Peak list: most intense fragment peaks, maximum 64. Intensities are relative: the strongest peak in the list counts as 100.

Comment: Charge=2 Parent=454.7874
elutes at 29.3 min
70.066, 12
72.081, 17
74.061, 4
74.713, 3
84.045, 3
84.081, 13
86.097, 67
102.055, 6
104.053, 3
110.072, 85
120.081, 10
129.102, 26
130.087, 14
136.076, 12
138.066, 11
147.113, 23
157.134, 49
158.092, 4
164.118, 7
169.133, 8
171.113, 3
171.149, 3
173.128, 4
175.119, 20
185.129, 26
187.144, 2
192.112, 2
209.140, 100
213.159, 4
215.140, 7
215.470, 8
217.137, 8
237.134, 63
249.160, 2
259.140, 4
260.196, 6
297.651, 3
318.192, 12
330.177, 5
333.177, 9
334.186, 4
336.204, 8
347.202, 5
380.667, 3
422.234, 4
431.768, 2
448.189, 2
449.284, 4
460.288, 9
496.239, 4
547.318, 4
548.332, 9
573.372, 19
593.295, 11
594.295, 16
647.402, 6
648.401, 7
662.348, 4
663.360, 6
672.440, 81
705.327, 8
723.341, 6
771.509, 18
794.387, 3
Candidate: HVVIIATR (high, 99%)
Mods: none
Formula: C41H73N13O10
Monoisotopic mass: 907.5603 Da
Share of listed intensity explained: 66%
Bonds covered: 6 of 7
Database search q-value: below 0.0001
From protein: 40S ribosomal protein S7 (Esi_0055_0017, D7G463)
Taxon: Ectocarpus siliculosus
Observed mass: 907.560 Da
Order not shown by the fragments: A6-T7
Fragment matches: 72.081 (immonium V), 74.061 (immonium T), 86.097 (immonium L/I), 110.072 (immonium H), 157.134 (internal IA-CO), 158.092 (y1-NH3), 175.119 (y1), 185.129 (internal IA), 209.140 (a2), 213.159 (internal VI), 237.134 (b2), 259.140 (y2-NH3), 318.192 (b3-H2O), 330.177 (y3-NH3), 336.204 (b3), 347.202 (y3), 449.284 (b4), 460.288 (y4), 573.372 (y5), 672.440 (y6), 771.509 (y7)

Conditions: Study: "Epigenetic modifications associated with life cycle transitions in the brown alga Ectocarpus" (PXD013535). The sample material stems from Ectocarpus siliculosus. Experimental condition: strain: Ec32; material: histones from isolated nuclei; extract: acid-extracted histones, SDS-PAGE gel band, protease digest. Peptides were produced with trypsin as the protease. Fragmentation was carried out by HCD, with Q Exactive HF-X as the instrument.